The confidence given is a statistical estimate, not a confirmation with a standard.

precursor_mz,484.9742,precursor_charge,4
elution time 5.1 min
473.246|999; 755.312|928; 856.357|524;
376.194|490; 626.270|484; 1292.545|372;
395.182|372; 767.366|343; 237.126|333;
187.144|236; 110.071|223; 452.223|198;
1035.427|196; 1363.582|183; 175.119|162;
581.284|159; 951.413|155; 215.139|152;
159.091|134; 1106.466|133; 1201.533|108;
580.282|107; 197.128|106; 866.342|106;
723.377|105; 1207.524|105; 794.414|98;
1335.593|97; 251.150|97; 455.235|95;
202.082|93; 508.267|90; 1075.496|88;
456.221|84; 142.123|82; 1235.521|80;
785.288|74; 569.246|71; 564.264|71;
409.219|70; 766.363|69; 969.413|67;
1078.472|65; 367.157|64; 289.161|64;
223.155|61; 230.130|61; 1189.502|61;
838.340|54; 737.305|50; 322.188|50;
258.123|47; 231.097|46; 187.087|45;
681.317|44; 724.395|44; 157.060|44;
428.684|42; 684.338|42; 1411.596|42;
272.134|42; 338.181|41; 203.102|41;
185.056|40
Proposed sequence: AWHLAETEHC(cam)GATPSNR (prob. 0.99)
Modifications: carbamidomethylation on C10
Chemical formula: C81H121N27O27S
Calculated mass: 1935.8646 Da
Error: +1.6 ppm
Matched intensity: 47%
Bond coverage: 11 of 16
Precursor neutral mass: 1935.868 Da
Annotated peaks: 110.071 is immonium H, 159.091 is immonium W, 175.119 is y1, 202.082 is int SN, 203.102 is int ET-CO, 223.155 is int HL-CO, 230.130 is a2, 231.097 is int ET, 237.126 is y4²⁺, 251.150 is int HL, 258.123 is b2, 272.134 is y2-NH3, 289.161 is y2, 322.188 is int HLA, 376.194 is y3, 395.182 is b3, 455.235 is y4-H2O, 456.221 is y4-NH3, 473.246 is y4, 508.267 is b4, 684.338 is y7-H2O, 1075.496 is b9, 1207.524 is a10, 1235.521 is b10, 1292.545 is b11, 1335.593 is a12, 1363.582 is b12, 1411.596 is y13-H2O

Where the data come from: Sample details: material: cells. The protein sample was treated with trypsin for digestion. The data come from Orbitrap Fusion Lumos.